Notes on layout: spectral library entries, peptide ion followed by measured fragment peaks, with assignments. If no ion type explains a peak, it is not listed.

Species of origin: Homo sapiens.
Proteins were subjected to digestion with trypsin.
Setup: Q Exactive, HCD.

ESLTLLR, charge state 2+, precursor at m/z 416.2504
74.061(7) imm. T
84.045(7) imm. E-H2O
86.097(100) imm. L/I
102.055(11) a1
158.092(3) y1-NH3
173.128(5) int SL-CO
175.119(29) y1
187.144(9) int LT-CO
189.087(8) a2
197.128(3) int LT-H2O
199.071(14) b2-H2O
201.123(3) int SL
215.138(10) int LT
217.082(5) b2
251.671(3) y4++
271.176(4) y2-NH3
288.202(38) y2
299.208(3) y5-H2O++
312.154(4) b3-H2O
342.722(3) y6-H2O++
384.259(1) y3-NH3
401.286(48) y3
413.202(12) b4-H2O
484.324(3) y4-H2O
502.333(72) y4
597.408(2) y5-H2O
615.417(20) y5
702.448(6) y6
Match confidence: very strong

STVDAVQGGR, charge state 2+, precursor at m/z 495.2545
72.082(67) imm. V
74.061(2) imm. T
101.072(2) imm. Q
112.088(6) imm. R-NH3
161.092(33) a2
171.077(16) b2-H2O
173.129(7) int TV-CO
175.119(5) y1
187.072(2) int DA
187.108(4) int VD-CO
189.087(47) b2
201.124(4) int TV
215.103(11) int VD
270.145(27) b3-H2O
286.140(11) int VDA
289.162(23) y3
316.151(3) int TVD
399.211(3) y4-H2O
400.195(6) y4-NH3
401.216(3) y8++
403.182(5) b4
417.221(39) y4
456.209(6) b5-H2O
474.220(3) b5
486.248(4) prec-H2O++
516.290(36) y5
587.327(48) y6
684.339(2) y7-H2O
685.330(3) y7-NH3
702.354(100) y7
783.411(2) y8-H2O
801.422(44) y8
Match confidence: very strong